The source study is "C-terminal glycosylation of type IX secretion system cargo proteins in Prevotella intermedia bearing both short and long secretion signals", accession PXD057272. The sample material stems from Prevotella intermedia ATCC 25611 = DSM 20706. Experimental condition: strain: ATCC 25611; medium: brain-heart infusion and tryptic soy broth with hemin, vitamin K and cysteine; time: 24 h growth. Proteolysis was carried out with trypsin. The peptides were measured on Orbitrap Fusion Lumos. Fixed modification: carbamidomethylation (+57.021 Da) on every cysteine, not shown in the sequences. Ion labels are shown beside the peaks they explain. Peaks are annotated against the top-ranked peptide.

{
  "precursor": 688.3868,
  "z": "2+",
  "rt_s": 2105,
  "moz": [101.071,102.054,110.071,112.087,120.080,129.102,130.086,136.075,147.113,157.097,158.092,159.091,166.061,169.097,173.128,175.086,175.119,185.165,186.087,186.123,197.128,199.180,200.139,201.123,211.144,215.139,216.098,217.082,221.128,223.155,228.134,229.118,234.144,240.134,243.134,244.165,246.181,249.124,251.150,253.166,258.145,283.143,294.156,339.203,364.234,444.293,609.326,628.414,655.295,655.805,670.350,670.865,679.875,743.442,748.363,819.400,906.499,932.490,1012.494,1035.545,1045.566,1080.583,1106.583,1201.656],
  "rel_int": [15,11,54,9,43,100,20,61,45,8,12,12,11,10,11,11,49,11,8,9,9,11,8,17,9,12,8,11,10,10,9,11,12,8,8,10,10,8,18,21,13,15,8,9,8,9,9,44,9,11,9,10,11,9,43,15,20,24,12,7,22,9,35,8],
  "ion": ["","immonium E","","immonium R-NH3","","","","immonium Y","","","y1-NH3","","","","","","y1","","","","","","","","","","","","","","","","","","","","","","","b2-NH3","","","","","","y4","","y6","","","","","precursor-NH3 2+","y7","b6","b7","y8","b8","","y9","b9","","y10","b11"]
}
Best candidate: LRAEYDAILVGR
Probability: 99%
Modified residues: none; Calculated monoisotopic mass: 1374.7619 Da; Error: -2.1 ppm; Matched intensity: 37%; Backbone bonds with an ion: 9 of 11; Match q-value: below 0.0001; Precursor neutral mass: 1374.759 Da; Residues whose order the peaks leave open: L1-R2, V10-G11